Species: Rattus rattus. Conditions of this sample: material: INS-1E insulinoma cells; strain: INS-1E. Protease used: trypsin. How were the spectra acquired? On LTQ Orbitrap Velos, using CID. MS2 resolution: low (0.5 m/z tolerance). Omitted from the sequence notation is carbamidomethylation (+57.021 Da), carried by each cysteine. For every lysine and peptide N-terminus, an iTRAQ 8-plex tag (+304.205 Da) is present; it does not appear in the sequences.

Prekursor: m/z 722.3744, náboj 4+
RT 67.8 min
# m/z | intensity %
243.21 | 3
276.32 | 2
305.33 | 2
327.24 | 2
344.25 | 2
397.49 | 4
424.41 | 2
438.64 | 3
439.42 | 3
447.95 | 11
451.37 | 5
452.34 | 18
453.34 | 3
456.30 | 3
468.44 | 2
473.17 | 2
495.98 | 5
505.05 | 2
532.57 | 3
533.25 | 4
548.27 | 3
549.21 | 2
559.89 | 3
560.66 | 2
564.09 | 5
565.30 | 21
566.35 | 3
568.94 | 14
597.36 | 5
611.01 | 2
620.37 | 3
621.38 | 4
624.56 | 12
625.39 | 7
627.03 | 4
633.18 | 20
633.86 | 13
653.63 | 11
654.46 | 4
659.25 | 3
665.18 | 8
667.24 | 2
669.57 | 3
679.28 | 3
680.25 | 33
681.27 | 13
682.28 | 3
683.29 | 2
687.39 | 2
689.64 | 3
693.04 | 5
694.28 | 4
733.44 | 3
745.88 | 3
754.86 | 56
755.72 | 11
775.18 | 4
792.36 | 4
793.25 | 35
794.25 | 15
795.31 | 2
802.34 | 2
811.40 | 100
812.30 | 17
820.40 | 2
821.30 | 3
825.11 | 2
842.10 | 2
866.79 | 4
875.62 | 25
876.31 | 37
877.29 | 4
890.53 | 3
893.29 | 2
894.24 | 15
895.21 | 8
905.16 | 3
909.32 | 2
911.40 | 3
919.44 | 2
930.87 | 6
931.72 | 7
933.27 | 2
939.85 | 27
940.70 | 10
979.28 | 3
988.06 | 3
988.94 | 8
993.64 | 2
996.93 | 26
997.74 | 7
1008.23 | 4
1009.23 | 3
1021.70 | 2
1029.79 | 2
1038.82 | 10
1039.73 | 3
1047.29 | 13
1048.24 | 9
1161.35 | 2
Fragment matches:
  452.34 b1
  453.34 b1 isotope
  565.30 b2
  566.35 b2 isotope
  568.94 b7++
  633.18 b8++
  653.63 y11++
  665.18 y17+++
  680.25 b3
  681.27 b3 isotope
  754.86 y13++
  793.25 b4
  794.25 b4 isotope
  811.40 y14++
  875.62 y15++
  894.24 b5
  895.21 b5 isotope
  939.85 y16++
  996.93 y17++
  1047.29 y18++ or y9-NH3
What it could be:
1) FIDITNQEISDLEEIGFGRETR: 99%
Mass error: -1.0 ppm; Matched intensity: 56%; Bonds covered: 10 of 21; Observed mass: 2885.468 Da; Order not fixed by the main ion series: S10-D11, L12-R22